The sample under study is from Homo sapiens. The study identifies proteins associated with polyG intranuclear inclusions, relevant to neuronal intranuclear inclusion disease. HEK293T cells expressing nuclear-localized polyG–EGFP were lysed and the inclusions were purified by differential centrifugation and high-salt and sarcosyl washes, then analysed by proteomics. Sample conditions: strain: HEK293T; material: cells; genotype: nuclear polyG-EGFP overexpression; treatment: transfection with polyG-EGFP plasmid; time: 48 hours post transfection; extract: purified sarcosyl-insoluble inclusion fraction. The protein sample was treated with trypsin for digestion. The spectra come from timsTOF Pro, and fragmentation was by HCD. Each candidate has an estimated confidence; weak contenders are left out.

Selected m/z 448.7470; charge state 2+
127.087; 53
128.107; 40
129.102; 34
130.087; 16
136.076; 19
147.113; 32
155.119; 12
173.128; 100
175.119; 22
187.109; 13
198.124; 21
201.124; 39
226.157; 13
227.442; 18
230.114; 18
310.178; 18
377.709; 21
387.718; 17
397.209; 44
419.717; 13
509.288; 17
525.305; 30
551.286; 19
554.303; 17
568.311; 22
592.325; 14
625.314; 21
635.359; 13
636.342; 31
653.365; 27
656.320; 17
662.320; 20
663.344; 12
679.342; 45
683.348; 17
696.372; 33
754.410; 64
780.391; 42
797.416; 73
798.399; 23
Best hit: VTQK(+43.01)SYK
Match confidence: strong, 90%
Formula: C39H65N11O13; Precursor error: +3.5 ppm; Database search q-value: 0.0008; Species: Homo sapiens; Residues whose order the peaks leave open: none
Annotation:
129.102: y1-H2O
130.087: y1-NH3
136.076: imm. Y
147.113: y1
173.128: a2
201.124: b2
230.114: internal-TQ
310.178: y2
397.209: y3
551.286: y4-NH3
568.311: y4
679.342: y5-NH3
696.372: y5
780.391: y6-NH3
797.416: y6